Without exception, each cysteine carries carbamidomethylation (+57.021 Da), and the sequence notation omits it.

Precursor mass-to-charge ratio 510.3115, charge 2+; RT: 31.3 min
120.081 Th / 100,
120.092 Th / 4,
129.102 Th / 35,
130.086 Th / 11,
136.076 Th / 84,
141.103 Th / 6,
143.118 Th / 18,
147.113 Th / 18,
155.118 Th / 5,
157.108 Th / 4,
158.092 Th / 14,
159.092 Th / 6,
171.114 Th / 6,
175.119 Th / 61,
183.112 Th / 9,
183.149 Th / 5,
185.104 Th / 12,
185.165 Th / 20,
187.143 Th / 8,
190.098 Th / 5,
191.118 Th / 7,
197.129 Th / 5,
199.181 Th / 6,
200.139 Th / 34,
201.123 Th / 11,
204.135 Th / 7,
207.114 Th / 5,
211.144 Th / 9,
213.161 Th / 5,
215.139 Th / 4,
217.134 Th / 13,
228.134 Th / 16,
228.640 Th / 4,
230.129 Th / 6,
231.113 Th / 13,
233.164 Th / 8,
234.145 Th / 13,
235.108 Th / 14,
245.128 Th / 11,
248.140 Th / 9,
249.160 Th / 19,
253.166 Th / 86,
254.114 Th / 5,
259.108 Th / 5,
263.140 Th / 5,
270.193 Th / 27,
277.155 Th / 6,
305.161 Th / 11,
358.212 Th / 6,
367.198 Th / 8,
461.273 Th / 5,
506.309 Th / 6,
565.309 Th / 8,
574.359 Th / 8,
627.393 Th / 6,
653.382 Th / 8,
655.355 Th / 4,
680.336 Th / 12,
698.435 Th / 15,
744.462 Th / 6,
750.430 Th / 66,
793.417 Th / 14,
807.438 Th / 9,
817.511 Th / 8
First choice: LRPFLAFR
Confidence: confident, 99%
Modified residues: none
Precursor mass error: +0.8 ppm
Matched intensity: 44%
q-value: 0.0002
Explained peaks: {"imm(F)": 120.08, "y1-H2O": 157.11, "y1-NH3": 158.09, "y1": 175.12, "int PF-CO": 217.13, "int PF": 245.13, "b2-NH3": 253.17, "b2": 270.19, "y2-NH3": 305.16, "int PFL": 358.21, "y4": 506.31, "b5": 627.39, "y5": 653.38, "b6": 698.44, "y6": 750.43}

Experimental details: enzyme=trypsin. Note that the data were acquired on Q Exactive HF with HCD fragmentation.